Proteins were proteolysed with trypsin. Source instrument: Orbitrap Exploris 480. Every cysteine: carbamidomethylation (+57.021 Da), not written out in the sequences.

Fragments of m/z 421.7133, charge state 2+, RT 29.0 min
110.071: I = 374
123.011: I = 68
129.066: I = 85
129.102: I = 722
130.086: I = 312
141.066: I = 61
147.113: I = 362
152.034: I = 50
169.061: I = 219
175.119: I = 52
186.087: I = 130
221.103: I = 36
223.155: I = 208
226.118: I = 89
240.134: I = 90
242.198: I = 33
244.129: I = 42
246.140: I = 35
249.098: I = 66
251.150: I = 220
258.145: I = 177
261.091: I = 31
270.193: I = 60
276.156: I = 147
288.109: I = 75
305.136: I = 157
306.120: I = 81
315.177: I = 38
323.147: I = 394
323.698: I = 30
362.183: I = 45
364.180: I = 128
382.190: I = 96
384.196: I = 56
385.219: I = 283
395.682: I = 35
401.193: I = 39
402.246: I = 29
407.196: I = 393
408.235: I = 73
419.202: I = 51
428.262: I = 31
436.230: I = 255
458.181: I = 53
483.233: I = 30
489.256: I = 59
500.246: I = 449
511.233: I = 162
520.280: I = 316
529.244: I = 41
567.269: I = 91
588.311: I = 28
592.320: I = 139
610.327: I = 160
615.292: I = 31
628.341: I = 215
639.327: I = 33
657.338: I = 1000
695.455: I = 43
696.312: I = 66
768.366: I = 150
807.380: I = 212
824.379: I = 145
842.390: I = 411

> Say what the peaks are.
{"y(1) +K": 147.11, "y(2) +E": 276.16, "y(3) +M": 407.20, "y(4) +I": 520.28, "y(5) +H": 657.34, "b(2) +GQ": 186.09, "b(3) +H": 323.15, "b(4) +I": 436.23, "b(5) +M": 567.27, "b(6) +E": 696.31, "y(1)-H2O": 129.10, "y(1)-NH3": 130.09, "y(2)-H2O": 258.15, "y(5)-H2O": 639.33, "y(6)-NH3": 768.37, "y(6)-H2O++": 384.20, "b(2)-NH3": 169.06, "b(3)-H2O": 305.14, "b(3)-NH3": 306.12, "b(4)-NH3": 419.20, "a(4)": 408.24, "int HI-CO": 223.16, "int HI": 251.15, "int ME": 261.09, "int HIM": 382.19, "int HIME": 511.23, "imm H": 110.07}

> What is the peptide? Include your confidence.
GQHIMEK
Probability correct: 0.99

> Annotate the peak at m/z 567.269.
The annotation at m/z 567.269 is b(5), which stands for the first 5 residues (GQHIM), charge 1+.